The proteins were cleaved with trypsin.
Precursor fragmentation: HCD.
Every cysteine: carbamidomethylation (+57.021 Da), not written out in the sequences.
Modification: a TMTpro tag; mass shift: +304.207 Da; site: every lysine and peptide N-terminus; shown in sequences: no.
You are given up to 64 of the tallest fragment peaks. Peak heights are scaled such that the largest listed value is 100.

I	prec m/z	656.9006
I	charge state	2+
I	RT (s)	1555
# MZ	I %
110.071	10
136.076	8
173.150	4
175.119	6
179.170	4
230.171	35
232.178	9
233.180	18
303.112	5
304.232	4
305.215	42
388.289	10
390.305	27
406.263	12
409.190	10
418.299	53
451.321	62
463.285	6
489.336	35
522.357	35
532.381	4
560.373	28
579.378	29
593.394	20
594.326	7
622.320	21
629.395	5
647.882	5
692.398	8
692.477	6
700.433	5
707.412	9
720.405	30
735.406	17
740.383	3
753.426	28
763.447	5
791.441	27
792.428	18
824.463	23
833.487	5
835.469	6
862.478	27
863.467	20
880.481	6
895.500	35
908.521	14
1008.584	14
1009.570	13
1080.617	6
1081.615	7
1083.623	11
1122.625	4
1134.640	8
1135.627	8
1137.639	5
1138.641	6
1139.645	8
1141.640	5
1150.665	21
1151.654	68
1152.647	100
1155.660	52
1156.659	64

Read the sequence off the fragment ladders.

For precursor m/z 656.9006 and charge 2+: neutral mass 1311.787 Da.

y series, C-terminal residue first, counted from water plus a proton (19.018):
y1 451.321: +432.303 = K(+304.21)
y2 522.357: +71.036 = A
y3 593.394: +71.037 = A
y4 753.426: +160.032 = C(+57.02)
y5 824.463: +71.037 = A
y6 895.500: +71.037 = A
The whole peptide (MH+) lies 417.29 above the last y ion, matching L/I with the terminal +304.21

Reading the b ions from the N-terminus, with a proton (1.007) as the start:
b1 418.299: +417.292 = L/I with the terminal +304.21
b2 489.336: +71.037 = A
b3 560.373: +71.037 = A
b4 720.405: +160.032 = C(+57.02)
b5 791.441: +71.036 = A
b6 862.478: +71.037 = A
(MH+ - H2O) less the final b ion: 432.31 = K(+304.21)

The peptide matched here is LAACAAK; its mass is calculated as 1311.783 Da. The ladders do not distinguish L from I.

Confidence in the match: 99%
Labelled peaks: 451.321 is y1 | 522.357 is y2 | 593.394 is y3 | 753.426 is y4 | 824.463 is y5 | 895.500 is y6 | 418.299 is b1 | 489.336 is b2 | 560.373 is b3 | 720.405 is b4 | 791.441 is b5 | 862.478 is b6 | 390.305 is a1 | 532.381 is a3 | 763.447 is a5 | 303.112 is AAC internal | 305.215 is intact tag